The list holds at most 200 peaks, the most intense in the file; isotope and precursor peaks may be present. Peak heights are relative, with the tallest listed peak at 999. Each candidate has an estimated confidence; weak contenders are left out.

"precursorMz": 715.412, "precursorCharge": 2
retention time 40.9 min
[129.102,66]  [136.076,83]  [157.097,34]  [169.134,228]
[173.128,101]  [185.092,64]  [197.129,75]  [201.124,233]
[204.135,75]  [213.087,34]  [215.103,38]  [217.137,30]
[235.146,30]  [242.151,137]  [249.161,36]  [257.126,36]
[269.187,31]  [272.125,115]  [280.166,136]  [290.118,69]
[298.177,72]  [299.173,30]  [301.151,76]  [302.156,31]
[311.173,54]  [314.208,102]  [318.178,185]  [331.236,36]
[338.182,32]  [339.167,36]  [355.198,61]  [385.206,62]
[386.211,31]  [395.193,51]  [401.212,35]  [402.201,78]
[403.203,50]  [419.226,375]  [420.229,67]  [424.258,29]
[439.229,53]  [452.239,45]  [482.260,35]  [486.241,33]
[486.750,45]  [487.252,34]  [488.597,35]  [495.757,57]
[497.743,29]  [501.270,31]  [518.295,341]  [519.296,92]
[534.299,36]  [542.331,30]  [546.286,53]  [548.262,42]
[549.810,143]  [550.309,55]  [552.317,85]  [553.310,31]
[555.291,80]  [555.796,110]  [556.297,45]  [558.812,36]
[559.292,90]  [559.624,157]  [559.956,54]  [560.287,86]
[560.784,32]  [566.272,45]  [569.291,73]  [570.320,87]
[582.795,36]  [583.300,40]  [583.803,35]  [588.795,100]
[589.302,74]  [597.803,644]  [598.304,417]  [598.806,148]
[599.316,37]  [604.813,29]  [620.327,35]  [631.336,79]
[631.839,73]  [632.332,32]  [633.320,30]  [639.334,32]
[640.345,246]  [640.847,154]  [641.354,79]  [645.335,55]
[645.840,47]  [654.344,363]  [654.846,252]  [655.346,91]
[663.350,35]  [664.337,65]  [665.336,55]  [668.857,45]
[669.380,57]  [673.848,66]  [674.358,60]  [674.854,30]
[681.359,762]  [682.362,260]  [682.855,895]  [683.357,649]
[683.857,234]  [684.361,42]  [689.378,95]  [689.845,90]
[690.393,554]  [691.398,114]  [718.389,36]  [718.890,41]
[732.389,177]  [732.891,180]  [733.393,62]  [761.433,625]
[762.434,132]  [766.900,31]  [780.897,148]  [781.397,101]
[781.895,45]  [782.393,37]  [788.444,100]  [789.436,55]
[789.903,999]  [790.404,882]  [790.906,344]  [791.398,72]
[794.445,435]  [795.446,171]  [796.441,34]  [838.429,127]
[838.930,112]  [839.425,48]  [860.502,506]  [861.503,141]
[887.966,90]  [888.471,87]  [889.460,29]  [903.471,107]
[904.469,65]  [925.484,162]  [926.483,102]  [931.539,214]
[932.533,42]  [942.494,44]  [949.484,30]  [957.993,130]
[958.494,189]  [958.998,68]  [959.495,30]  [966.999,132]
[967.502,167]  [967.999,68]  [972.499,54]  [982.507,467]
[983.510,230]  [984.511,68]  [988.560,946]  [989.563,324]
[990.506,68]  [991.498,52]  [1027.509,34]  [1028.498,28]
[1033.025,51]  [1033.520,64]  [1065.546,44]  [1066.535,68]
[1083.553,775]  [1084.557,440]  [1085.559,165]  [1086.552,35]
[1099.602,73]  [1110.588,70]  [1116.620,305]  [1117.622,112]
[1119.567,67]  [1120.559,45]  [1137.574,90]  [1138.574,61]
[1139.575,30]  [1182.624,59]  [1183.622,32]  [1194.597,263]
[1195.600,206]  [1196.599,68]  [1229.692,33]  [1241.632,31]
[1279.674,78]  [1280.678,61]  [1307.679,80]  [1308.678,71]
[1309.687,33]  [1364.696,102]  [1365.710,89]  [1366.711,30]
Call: SLLQGAVAPFSALR
How sure: 99%
Mods: none | Monoisotopic mass: 1428.8089 Da | Matched intensity: 20% | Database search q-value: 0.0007 | Source protein: UvrABC system protein A (uvrA, A0A0D8FX64) | Observed mass: 1428.809 Da
What each peak is: 690.393 y6, 761.433 y7, 860.502 y8, 931.539 y9, 988.560 y10, 1116.620 y11, 558.812 y11²⁺, 1229.692 y12, 201.124 b2, 314.208 b3, 570.320 b6, 1099.602 y11-NH3, 549.810 y11-H2O²⁺, 424.258 b4-H2O, 482.260 b5-NH3, 552.317 b6-H2O, 173.128 a2, 542.331 a6, 242.151 int AVA, 257.126 int QGA, 299.173 int LQG, 550.309 y11-H2O²⁺+i, 691.398 y6+i, 762.434 y7+i, 861.503 y8+i, 989.563 y10+i, 1117.622 y11+i
Probably co-isolated: VTHTLHVDSFGLGVDPVTGMLYVTNGK [z=4] - 204.135 y2, 318.178 y3, 338.182 b3, 419.226 y4, 439.229 b4, 518.295 y5, 681.359 y6, 689.378 b6, 788.444 b7, 794.445 y7, 903.471 b8, 925.484 y8, 982.507 y9, 990.506 b9, 1083.553 y10, 1137.574 b10, 1182.624 y11, 1194.597 b11, 1279.674 y12, 1307.679 b12, 1364.696 b13

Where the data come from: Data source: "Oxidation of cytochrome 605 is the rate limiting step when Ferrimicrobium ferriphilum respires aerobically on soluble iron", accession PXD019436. Source organism: Ferrimicrobium acidiphilum DSM 19497. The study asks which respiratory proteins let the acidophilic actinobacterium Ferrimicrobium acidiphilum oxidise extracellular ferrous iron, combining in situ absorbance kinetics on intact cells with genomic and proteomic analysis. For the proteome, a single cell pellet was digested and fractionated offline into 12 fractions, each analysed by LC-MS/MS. Cleaved with trypsin. Instrument: Orbitrap Fusion (fragmentation by HCD).